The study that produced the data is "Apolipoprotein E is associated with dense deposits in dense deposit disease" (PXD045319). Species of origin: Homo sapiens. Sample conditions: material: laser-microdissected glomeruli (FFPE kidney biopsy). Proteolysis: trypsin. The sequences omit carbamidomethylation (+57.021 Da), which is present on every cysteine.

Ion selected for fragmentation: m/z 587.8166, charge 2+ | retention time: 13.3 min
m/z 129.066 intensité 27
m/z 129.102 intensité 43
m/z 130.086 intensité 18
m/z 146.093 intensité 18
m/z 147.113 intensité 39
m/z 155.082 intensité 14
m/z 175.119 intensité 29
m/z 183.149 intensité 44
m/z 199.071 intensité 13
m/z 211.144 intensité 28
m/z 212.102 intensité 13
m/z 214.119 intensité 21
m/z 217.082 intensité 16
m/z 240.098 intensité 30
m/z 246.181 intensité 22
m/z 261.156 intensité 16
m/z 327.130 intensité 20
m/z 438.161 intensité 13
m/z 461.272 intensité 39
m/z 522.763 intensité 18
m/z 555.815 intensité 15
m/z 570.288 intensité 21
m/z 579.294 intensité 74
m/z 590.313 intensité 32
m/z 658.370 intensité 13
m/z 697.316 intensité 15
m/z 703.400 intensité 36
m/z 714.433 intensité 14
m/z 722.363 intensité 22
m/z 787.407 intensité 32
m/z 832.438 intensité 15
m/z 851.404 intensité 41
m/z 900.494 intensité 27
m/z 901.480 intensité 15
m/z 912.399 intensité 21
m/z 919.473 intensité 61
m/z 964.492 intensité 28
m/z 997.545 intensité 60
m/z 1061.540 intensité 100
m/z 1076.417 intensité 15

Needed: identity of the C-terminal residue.
It is lysine (K).

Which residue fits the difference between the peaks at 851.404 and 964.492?
Difference 113.088, in line with leucine or isoleucine (L/I) (residue mass 113.084).

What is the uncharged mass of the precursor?
1173.619 Da, found by subtracting 1.00728 from the m/z and multiplying the difference by 2.

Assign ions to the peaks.
147.113 y1 +K
722.363 y6
851.404 y7 +E
964.492 y8 +L
1061.540 y9 +P
211.144 b2 +LP
129.102 y1-H2O
130.086 y1-NH3
787.407 y7-CH4SO
900.494 y8-CH4SO
997.545 y9-CH4SO
522.763 y9-NH3++
183.149 a2
555.815 prec-CH4SO++

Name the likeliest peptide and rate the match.
LPLEGNTM(+15.99)RK
Reliability: 0.99
Other candidates: none found

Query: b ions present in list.
b2.

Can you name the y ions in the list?
y1, y6, y7, y8 and y9.

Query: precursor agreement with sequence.
Theoretical m/z = 587.8161, thus error = +0.9 ppm.

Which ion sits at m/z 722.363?
m/z 722.363 is identified as y6, representing the last 6 residues (GNTMRK), charge 1+.